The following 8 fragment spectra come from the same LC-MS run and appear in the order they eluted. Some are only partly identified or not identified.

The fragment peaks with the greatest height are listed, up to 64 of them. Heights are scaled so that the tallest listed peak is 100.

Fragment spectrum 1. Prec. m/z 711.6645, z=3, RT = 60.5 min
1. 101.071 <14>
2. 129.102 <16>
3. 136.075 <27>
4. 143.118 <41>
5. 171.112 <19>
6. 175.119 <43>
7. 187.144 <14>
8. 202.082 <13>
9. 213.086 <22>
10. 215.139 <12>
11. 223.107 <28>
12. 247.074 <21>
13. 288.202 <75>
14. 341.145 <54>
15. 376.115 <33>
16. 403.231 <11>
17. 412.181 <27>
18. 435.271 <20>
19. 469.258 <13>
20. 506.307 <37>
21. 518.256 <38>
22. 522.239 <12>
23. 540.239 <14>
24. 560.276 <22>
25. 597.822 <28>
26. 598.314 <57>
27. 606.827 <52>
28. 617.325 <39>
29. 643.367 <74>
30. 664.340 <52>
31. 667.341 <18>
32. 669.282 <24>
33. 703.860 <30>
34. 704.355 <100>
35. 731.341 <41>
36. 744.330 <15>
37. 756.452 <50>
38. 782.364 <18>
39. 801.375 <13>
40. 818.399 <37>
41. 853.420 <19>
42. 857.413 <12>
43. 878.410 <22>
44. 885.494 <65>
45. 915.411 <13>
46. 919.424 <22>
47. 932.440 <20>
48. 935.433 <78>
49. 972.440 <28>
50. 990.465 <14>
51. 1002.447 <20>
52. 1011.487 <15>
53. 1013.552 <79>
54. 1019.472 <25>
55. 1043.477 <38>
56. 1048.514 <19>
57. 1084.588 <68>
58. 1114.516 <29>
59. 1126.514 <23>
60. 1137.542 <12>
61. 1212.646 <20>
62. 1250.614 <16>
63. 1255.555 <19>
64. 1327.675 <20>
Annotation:
| m/z | ion |
|---|---|
| 136.075 | imm. Y |
| 175.119 | y1+ |
| 223.107 | a2+ |
| 288.202 | y2+ |
| 403.231 | y3+ |
| 518.256 | y4+ |
| 522.239 | b9++ |
| 617.325 | y5+ |
| 704.355 | y6+ |
| 744.330 | b6+ |
| 801.375 | y7-NH3+ |
| 818.399 | y7+ |
| 857.413 | b7+ |
| 915.411 | y8-NH3+ |
| 932.440 | y8+ |
| 972.440 | b8+ |
| 1002.447 | y9-NH3+ |
| 1019.472 | y9+ |
| 1043.477 | b9+ |
| 1114.516 | b10+ |
Top hit: SYNIHELDAASNNSVDDIR
P(correct): 99%

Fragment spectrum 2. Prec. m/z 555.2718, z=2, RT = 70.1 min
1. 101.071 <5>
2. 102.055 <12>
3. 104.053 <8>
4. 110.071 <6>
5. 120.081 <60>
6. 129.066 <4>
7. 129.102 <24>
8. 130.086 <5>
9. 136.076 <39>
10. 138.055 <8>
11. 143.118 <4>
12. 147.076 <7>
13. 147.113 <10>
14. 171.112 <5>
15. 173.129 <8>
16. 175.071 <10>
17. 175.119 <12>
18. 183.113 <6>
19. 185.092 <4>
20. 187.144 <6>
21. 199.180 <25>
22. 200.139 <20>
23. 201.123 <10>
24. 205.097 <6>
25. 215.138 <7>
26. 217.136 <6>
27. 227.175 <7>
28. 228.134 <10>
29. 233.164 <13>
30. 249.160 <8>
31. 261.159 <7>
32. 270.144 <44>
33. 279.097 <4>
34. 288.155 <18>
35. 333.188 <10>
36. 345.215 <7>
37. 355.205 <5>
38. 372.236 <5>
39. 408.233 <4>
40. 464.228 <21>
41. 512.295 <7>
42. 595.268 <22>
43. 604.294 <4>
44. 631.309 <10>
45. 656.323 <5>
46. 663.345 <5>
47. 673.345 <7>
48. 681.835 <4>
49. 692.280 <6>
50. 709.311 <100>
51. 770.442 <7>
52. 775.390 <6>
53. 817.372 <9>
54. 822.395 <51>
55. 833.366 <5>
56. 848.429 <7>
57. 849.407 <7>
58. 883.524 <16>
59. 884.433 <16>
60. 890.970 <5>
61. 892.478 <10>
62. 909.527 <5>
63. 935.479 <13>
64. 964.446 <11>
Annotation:
| m/z | ion |
|---|---|
| 104.053 | imm. M |
| 147.076 | a2+ |
| 175.071 | b2+ |
| 175.119 | y1+ |
| 270.144 | b3-H2O+ |
| 288.155 | b3+ |
| 333.188 | y3+ |
| 464.228 | y4+ |
| 595.268 | y5+ |
| 692.280 | y6-NH3+ |
| 709.311 | y6+ |
| 822.395 | y7+ |
| 935.479 | y8+ |
Top hit: SSLINMMTGR
P(correct): 90%

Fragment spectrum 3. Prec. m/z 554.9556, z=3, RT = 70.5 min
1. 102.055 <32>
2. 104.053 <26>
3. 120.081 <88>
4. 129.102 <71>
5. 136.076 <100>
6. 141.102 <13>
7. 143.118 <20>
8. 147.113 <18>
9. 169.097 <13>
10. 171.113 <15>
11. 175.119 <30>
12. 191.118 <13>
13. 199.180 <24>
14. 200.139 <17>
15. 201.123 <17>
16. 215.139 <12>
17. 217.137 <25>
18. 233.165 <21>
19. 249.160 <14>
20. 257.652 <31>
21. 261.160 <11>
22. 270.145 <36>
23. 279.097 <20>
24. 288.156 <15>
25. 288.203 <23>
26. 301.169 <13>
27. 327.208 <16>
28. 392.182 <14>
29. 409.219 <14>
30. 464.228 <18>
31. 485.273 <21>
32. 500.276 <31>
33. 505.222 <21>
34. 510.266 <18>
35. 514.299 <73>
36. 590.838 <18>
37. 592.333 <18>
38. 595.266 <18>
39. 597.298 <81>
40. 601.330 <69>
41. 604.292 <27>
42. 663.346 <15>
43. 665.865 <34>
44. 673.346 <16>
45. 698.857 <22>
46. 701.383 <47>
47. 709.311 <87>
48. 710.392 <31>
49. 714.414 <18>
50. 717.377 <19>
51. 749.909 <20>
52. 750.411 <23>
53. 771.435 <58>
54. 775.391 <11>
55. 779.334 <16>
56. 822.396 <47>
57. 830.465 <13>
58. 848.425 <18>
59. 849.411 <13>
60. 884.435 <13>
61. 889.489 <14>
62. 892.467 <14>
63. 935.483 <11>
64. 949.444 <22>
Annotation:
| m/z | ion |
|---|---|
| 102.055 | imm. E |
| 104.053 | imm. M |
| 120.081 | imm. F |
| 175.119 | y1+ |
| 257.652 | y4++ |
| 288.203 | y2+ |
| 301.169 | y5++ |
| 514.299 | y4+ |
| 601.330 | y5+ |
| 714.414 | y6+ |
| 771.435 | y7+ |
| 779.334 | b6+ |
| 949.444 | b8+ |
Top hit: MKNFEELGLSPEIR
P(correct): 99%
Another precursor seems to contribute: SSLINMMTGR (2+), giving b3+ 288.156, y4+ 464.228, y5+ 595.266, y6+ 709.311, y7+ 822.396, y8+ 935.483

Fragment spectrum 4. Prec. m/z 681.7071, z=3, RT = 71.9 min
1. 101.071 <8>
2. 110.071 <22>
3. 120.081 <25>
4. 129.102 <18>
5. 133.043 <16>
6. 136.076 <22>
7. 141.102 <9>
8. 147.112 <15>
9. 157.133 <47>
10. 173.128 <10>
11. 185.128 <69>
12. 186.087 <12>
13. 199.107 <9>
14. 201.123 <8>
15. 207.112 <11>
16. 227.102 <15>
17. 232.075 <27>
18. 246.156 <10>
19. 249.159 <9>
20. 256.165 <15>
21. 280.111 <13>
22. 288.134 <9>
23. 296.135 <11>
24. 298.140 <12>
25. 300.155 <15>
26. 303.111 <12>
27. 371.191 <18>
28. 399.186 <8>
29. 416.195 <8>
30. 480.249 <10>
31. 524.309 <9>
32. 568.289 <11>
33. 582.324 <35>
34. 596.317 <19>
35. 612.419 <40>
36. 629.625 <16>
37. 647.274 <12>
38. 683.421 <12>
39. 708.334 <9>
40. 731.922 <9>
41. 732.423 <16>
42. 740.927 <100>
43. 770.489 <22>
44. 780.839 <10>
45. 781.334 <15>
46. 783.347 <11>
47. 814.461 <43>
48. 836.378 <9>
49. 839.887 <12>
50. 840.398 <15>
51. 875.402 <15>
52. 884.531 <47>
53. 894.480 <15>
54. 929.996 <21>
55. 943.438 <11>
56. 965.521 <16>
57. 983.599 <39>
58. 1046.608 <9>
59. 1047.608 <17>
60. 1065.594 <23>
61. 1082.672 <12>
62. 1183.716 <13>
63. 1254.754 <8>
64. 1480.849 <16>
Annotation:
| m/z | ion |
|---|---|
| 120.081 | imm. F |
| 129.102 | y1-H2O+ |
| 133.043 | imm. C(cam) |
| 147.112 | y1+ |
| 157.133 | a2+ |
| 173.128 | int TV-CO |
| 185.128 | b2+ |
| 199.107 | int TP |
| 201.123 | int TV |
| 227.102 | int PE |
| 232.075 | int AC[Carbamidomethyl] |
| 256.165 | b3+ |
| 298.140 | int PEA |
| 303.111 | int AAC[Carbamidomethyl] |
| 399.186 | int PEAT |
| 416.195 | b4+ |
| 612.419 | y5+ |
| 731.922 | y14-H2O++ |
| 732.423 | y14-H2O++ 13C |
| 740.927 | y14++ |
| 770.489 | y7+ |
| 814.461 | y15++ |
| 884.531 | y8+ |
| 894.480 | y16++ |
| 929.996 | y17++ |
| 943.438 | b9-H2O+ |
| 965.521 | y18++ |
| 983.599 | y9+ |
| 1082.672 | y10+ |
| 1183.716 | y11+ |
| 1254.754 | y12+ |
| 1480.849 | y14+ |
Top hit: LAAC[Carbamidomethyl]FPEATVVNGTPVIRK
P(correct): 99%

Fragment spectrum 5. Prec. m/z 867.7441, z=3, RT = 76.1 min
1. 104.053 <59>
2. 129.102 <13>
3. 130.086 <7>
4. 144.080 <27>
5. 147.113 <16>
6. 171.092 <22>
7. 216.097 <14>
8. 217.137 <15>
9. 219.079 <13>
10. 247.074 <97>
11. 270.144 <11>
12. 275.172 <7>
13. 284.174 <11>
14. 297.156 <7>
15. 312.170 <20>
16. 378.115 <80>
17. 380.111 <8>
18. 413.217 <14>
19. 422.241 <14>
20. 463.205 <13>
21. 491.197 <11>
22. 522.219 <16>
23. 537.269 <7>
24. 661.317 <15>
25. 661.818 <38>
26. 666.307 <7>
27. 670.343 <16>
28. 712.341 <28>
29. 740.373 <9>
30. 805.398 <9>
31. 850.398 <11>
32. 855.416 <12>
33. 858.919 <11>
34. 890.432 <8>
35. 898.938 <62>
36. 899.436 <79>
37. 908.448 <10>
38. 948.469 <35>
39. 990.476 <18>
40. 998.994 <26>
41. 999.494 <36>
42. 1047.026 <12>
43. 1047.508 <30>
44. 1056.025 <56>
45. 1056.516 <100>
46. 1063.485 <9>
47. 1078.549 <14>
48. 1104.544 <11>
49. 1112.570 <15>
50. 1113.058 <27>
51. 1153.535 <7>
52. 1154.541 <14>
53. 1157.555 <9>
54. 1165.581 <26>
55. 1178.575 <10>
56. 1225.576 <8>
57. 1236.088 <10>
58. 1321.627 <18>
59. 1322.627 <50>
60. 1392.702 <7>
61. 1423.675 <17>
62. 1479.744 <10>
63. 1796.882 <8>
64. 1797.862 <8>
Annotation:
| m/z | ion |
|---|---|
| 104.053 | imm. M |
| 129.102 | y1-H2O+ |
| 130.086 | y1-NH3+ |
| 147.113 | y1+ |
| 216.097 | int NT |
| 219.079 | a2+ |
| 247.074 | b2+ |
| 275.172 | y2+ |
| 378.115 | b3+ |
| 422.241 | y3+ |
| 463.205 | a4+ |
| 491.197 | b4+ |
| 537.269 | y4+ |
| 666.307 | y5+ |
| 740.373 | y13++ |
| 855.416 | y15++ |
| 890.432 | y7-H2O+ |
| 898.938 | y16++ |
| 899.436 | y16++ 13C |
| 908.448 | y7+ |
| 948.469 | y17++ |
| 990.476 | y18-NH3++ |
| 998.994 | y18++ |
| 999.494 | y18++ 13C |
| 1047.508 | y19-NH3++ |
| 1056.025 | y19++ |
| 1078.549 | y9+ |
| 1112.570 | y20++ |
| 1165.581 | y10+ |
| 1392.702 | y12+ |
| 1479.744 | y13+ |
| 1796.882 | y16+ |
Top hit: MDMINTVSTESNLSGLNKEDFQK
P(correct): 99%

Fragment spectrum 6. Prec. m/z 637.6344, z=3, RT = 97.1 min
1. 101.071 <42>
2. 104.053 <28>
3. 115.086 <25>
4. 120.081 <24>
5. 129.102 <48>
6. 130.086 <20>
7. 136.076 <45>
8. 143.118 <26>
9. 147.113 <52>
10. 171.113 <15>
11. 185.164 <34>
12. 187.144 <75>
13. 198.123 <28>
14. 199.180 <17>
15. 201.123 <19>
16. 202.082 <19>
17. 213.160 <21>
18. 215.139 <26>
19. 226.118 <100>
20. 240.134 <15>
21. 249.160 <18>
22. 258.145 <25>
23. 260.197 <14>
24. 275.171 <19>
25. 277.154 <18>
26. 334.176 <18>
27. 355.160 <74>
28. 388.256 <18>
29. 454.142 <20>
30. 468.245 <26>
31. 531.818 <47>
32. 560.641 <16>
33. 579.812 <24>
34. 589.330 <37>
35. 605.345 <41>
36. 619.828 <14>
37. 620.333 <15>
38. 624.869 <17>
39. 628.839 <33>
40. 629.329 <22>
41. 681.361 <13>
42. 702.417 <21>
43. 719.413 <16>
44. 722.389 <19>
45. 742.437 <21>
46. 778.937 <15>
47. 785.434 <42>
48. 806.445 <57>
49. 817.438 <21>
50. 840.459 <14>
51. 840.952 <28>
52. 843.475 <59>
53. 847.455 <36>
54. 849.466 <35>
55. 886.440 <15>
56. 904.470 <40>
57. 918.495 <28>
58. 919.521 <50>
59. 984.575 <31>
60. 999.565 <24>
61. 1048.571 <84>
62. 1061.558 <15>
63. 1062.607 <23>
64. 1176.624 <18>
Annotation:
| m/z | ion |
|---|---|
| 101.071 | imm. Q |
| 104.053 | imm. M |
| 129.102 | y1-H2O+ |
| 130.086 | y1-NH3+ |
| 147.113 | y1+ |
| 202.082 | b2+ |
| 260.197 | y2+ |
| 388.256 | y3+ |
| 589.330 | y5+ |
| 702.417 | y6+ |
| 817.438 | y7+ |
| 904.470 | y8+ |
Top hit: SNEMVEVAM[Oxidation]SDISNQLK
P(correct): 55%
Also possible: SNEM[Oxidation]VEVAMSDISNQLK, 35%

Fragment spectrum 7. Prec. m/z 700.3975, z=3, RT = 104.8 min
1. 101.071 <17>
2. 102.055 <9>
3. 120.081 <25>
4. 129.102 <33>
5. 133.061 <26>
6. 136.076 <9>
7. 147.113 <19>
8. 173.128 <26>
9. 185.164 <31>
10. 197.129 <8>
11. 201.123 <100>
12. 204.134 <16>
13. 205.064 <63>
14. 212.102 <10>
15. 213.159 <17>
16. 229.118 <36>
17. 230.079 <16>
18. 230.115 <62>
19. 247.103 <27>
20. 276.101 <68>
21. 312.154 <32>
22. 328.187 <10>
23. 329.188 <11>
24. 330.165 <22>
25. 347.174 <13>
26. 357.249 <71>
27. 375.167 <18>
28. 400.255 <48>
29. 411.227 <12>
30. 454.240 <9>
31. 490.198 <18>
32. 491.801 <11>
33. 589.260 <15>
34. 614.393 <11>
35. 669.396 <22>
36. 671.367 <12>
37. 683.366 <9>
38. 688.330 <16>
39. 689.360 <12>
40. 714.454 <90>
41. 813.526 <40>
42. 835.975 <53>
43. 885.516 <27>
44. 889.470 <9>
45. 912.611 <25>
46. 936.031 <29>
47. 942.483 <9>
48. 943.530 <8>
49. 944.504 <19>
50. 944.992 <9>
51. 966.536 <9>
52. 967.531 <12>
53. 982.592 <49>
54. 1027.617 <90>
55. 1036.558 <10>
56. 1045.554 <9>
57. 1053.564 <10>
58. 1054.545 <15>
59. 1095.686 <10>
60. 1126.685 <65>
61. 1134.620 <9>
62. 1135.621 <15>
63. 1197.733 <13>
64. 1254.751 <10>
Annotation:
| m/z | ion |
|---|---|
| 120.081 | imm. F |
| 129.102 | y1-H2O+ |
| 147.113 | y1+ |
| 201.123 | a2+ |
| 204.134 | y2+ |
| 229.118 | b2+ |
| 312.154 | b3-H2O+ |
| 330.165 | b3+ |
| 400.255 | y4+ |
| 411.227 | b4-H2O+ |
| 491.801 | y10++ |
| 614.393 | y6+ |
| 835.975 | y17++ |
| 885.516 | y18++ |
| 936.031 | y19++ |
| 982.592 | y10+ |
| 1095.686 | y11+ |
Top hit: DITVGADGFKLPGTITLPVGK
P(correct): 90%
Another precursor seems to contribute: M[Oxidation]GAVDVVPFIPIK (2+), giving b2+ 205.064, b3+ 276.101, y3+ 357.249, b4+ 375.167, b5+ 490.198, b6+ 589.260, b7+ 688.330, y6+ 714.454, y7+ 813.526, y9+ 1027.617, y10+ 1126.685, y12+ 1254.751

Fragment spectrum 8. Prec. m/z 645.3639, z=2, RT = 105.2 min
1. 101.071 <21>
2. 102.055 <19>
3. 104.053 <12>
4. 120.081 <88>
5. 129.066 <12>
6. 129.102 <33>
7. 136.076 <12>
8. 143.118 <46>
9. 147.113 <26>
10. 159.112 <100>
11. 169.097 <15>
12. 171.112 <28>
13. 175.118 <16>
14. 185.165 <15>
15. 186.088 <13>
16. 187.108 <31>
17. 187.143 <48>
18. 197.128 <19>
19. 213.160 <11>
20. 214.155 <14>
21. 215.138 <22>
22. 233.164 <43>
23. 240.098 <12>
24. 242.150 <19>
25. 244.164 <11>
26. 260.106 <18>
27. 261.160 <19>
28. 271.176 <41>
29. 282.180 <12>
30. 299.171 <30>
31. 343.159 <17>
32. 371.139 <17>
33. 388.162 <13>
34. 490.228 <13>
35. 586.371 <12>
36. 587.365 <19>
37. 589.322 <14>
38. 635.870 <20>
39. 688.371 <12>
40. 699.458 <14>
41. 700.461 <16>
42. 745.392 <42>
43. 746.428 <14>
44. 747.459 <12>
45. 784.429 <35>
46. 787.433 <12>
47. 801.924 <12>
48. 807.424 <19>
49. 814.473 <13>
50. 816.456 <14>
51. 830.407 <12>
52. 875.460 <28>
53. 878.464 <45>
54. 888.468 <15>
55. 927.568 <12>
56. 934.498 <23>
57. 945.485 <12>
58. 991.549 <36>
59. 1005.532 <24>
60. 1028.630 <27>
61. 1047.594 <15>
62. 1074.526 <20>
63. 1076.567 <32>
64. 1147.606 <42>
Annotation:
| m/z | ion |
|---|---|
| 101.071 | a2+ |
| 102.055 | imm. E |
| 104.053 | imm. M |
| 129.066 | b2+ |
| 129.102 | y1-H2O+ |
| 147.113 | y1+ |
| 186.088 | b3+ |
| 271.176 | a4+ |
| 299.171 | b4+ |
| 807.424 | y7+ |
| 878.464 | y8+ |
| 991.549 | y9+ |
Top hit: AGGIIAIM[Oxidation]SELAK
P(correct): 90%
Another precursor seems to contribute: SVFLNDIAAAFEASQKPK (3+), giving b2+ 187.108, y2+ 244.164, y7+ 787.433, y8+ 934.498, y9+ 1005.532, y10+ 1076.567, y11+ 1147.606

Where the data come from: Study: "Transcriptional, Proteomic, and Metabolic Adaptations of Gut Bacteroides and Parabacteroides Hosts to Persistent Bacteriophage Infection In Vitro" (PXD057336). The peptides result from digestion with trypsin. How were the spectra acquired? On Orbitrap Exploris 480, using HCD.